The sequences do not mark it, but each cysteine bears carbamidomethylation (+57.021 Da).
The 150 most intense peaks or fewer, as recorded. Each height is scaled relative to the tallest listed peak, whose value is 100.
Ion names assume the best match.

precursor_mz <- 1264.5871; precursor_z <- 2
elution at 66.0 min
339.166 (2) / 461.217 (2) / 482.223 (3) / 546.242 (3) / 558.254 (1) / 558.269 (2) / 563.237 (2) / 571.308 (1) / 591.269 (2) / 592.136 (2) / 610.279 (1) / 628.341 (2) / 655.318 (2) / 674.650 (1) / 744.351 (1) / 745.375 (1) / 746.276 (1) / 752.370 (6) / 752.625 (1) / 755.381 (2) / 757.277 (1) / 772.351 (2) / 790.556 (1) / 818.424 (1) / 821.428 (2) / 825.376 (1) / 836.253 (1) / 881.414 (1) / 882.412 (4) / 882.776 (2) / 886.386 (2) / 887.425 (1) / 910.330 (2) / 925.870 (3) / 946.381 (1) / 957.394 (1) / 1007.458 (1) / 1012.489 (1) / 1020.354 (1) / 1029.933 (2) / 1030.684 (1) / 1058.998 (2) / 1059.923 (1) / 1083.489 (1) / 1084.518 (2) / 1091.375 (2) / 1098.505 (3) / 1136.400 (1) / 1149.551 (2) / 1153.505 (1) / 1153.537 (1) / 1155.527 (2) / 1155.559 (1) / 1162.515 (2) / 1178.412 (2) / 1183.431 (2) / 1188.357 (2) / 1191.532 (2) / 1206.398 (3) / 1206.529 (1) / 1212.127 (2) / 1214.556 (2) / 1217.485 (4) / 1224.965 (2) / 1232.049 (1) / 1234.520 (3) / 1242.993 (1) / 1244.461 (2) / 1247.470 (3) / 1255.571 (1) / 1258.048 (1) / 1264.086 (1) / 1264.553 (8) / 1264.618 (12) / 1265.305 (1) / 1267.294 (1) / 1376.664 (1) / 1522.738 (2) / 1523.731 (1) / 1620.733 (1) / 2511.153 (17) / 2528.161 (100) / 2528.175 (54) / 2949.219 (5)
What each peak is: 461.217 is y4 | 558.269 is y5 +P | 655.318 is y6 +P | 752.370 is y7 +P | 881.414 is y8 +E | 1153.537 is y11 +ASN | 1522.738 is y14 +QQI | 772.351 is b7 | 1376.664 is y13-H2O | 591.269 is b6-H2O | 744.351 is a7 | 1255.571 is prec-H2O^2 | 2528.175 is prec | 1523.731 is y14 M+1
Top candidate: AYSSTVYSFQQIASNEPPPPGCK
Est. probability: 0.90
Modifications: only the fixed ones
Monoisotopic mass: 2527.1689 Da
Explained intensity: 24%
Bond coverage: 8 of 22
Residues whose order the peaks leave open: A1-Y7, S8-F9, Q10-I12, A13-N15, P20-K23

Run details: Proteolysis was carried out with trypsin. MS instrument: timsTOF Pro.